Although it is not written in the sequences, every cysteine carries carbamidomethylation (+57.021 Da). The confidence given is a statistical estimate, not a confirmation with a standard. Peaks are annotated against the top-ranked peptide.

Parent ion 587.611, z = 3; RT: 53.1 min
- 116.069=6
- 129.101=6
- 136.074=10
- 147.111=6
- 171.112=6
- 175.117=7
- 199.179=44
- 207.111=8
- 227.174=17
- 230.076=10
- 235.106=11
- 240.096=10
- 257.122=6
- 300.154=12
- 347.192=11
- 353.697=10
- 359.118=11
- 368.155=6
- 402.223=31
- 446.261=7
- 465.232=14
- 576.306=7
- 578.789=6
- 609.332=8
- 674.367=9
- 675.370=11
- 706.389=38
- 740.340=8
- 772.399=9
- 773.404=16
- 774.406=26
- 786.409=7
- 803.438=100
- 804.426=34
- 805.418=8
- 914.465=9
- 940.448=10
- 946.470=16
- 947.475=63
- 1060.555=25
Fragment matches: y1+ 175.117; y5+ 609.332; y6+ 706.389; y6++ 353.697; y7+ 803.438; y7++ 402.223; b2+ 230.076; b3+ 359.118; y7-NH3+ 786.409; y8-NH3+ 914.465
Candidate sequences: {"DNESQQQQPPFSSLR": 0.90}
Elemental formula: C73H113N23O28
Monoisotopic mass: 1759.8125 Da
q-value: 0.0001
Protein's organism: Pisum sativum

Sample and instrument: Sample from Lathyrus oleraceus. Recorded for this sample: material: chloroplast membrane fraction; extract: sucrose gradient membrane fraction, in-gel tryptic digest. The peptides result from digestion with trypsin. For these measurements the instrument was Orbitrap Eclipse.